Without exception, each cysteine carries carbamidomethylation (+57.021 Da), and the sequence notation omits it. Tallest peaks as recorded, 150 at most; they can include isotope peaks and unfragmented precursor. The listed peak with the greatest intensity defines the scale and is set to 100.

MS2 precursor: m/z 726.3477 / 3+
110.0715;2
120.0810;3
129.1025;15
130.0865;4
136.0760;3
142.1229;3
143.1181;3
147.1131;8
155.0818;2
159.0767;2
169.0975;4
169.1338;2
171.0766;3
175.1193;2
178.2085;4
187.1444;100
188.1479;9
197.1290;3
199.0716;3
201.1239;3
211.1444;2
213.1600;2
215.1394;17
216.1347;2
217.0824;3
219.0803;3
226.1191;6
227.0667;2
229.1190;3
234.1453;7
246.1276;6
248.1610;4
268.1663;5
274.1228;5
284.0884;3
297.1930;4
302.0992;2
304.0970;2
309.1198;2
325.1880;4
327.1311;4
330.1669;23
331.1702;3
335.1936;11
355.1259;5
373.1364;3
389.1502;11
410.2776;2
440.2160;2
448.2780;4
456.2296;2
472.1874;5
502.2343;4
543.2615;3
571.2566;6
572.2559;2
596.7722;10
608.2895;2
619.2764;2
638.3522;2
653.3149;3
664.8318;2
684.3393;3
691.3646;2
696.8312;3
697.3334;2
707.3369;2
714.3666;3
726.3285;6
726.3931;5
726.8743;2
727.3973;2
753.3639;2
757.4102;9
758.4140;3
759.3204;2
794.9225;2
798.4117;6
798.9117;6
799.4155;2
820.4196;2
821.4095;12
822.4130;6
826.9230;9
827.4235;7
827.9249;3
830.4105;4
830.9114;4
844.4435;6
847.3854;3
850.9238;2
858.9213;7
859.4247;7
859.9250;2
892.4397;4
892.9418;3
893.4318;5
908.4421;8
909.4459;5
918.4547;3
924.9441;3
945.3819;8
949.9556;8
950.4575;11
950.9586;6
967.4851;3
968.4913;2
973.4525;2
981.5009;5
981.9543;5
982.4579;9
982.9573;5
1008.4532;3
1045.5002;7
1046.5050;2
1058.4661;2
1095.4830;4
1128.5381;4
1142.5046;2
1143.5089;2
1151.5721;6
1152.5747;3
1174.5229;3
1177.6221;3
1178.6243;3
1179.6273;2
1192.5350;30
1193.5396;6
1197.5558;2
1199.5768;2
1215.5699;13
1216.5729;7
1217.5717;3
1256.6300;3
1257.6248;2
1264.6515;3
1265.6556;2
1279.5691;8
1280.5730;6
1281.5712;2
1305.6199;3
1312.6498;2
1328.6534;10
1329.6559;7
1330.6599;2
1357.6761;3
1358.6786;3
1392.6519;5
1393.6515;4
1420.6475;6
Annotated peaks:
147.1131,y1 +K
234.1453,y2 +S
335.1936,y3 +T
448.2780,y4 +I
821.4095,y7 +PM[Oxidation]E
908.4421,y8 +S
1045.5002,y9 +H
1192.5350,y10 +M[Oxidation]
596.7722,y10^2+
1279.5691,y11 +S
1392.6519,y12 +I
696.8312,y12^2+
830.4105,y15^2+ +PAV
858.9213,y16^2+ +G
981.9543,y18^2+ +DM
215.1394,b2 +TI
330.1669,b3 +D
129.1025,y1-H2O
130.0865,y1-NH3
216.1347,y2-H2O
707.3369,y6-NH3
757.4102,y7-CH4SO
844.4435,y8-CH4SO
981.5009,y9-CH4SO
1128.5381,y10-CH4SO
1174.5229,y10-H2O
1215.5699,y11-CH4SO
1328.6534,y12-CH4SO
664.8318,y12-CH4SO^2+
798.4117,y15-CH4SO^2+
826.9230,y16-CH4SO^2+
949.9556,y18-CH4SO^2+
197.1290,b2-H2O
967.4851,b10-H2O
187.1444,a2
155.0818,internal-GP
169.0975,internal-PA
201.1239,internal-IS
213.1600,internal-VI
226.1191,internal-GPA
229.1190,internal-ID
268.1663,internal-PAV
304.0970,internal-DMG
325.1880,internal-GPAV
110.0715,immonium H
188.1479,a2 M+1
331.1702,b3 M+1
697.3334,y12^2+ M+1
758.4140,y7-CH4SO M+1
798.9117,y15-CH4SO^2+ M+1
799.4155,y15-CH4SO^2+ M+2
822.4130,y7 M+1
827.4235,y16-CH4SO^2+ M+1
827.9249,y16-CH4SO^2+ M+2
830.9114,y15^2+ M+1
859.4247,y16^2+ M+1
859.9250,y16^2+ M+2
909.4459,y8 M+1
950.4575,y18-CH4SO^2+ M+1
950.9586,y18-CH4SO^2+ M+2
968.4913,b10-H2O M+1
982.4579,y18^2+ M+1
982.9573,y18^2+ M+2
1046.5050,y9 M+1
1193.5396,y10 M+1
1216.5729,y11-CH4SO M+1
1217.5717,y11-CH4SO M+2
1280.5730,y11 M+1
1281.5712,y11 M+2
1329.6559,y12-CH4SO M+1
1330.6599,y12-CH4SO M+2
1393.6515,y12 M+1
Call: TIDMGPAVISM[Oxidation]HSPM[Oxidation]EITSK
Probability: 0.99
Runners-up: none found
Mods: oxidation on M11 and oxidation on M15
Precursor mass error: -0.1 ppm
Intensity explained: 68%
Residues the ladder does not order: T1-I2, P6-V8, P14-E16

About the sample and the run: The sample comes from Borreliella burgdorferi.